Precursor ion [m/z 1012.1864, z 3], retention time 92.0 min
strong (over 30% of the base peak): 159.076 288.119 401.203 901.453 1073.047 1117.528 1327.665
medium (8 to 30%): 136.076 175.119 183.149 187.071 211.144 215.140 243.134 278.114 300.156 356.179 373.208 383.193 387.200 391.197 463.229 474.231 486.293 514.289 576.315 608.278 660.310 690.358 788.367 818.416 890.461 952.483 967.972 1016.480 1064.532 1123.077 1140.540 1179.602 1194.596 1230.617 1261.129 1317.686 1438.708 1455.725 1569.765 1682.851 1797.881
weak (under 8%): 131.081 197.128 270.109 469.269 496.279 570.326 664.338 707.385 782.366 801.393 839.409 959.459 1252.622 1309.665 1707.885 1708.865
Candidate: TGELIYNVPIHDLNQPITDLQWSPDR (confidence 99%)
Theoretical neutral mass: 3033.5196 Da
Share of listed intensity explained: 86%
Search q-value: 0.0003
Source protein: Eukaryotic translation initiation factor 3 subunit I (TIF34, A0ABP0C590)
Residues whose order the peaks leave open: T1-G2, N7-V8, P9-I10, P24-D25
What each peak is: b3 288.119, y11 1327.665, b4 401.203, y9 1117.528, y7 901.453, b2 159.076, y18^2+ 1073.047, y1 175.119, y5 660.310, y4 474.231, int(EL) 243.134, y21^2+ 1261.129, y3 387.200, y8 1016.480, y6 788.367, int(PI-28) 183.149, y16^2+ 967.972, b5 514.289, int(GEL) 300.156, y13 1569.765, int(PIHD) 463.229, int(YN) 278.114, int(PIHDLN) 690.358, a5 486.293, a4 373.208, y10 1230.617, b4-18 383.193, int(IT) 215.140, y18-17^2+ 1064.532, Y immonium 136.076, b8 890.461, y14 1682.851, y20^2+ 1179.602, y15 1797.881, int(GE) 187.071, int(PIHDL) 576.315, y12 1455.725, int(PI) 211.144, int(IYN) 391.197, a2 131.081, y11^2+ 664.338, y16-17^2+ 959.459, b5-18 496.279, y21-17^2+ 1252.622, y11-18 1309.665, b3-18 270.109, int(VP) 197.128, b15 1707.885

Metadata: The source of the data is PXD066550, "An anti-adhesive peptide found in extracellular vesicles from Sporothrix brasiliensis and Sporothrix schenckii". The sample was obtained from Sporothrix sp. The digesting enzyme was trypsin. Instrument: Orbitrap Exploris 480, HCD.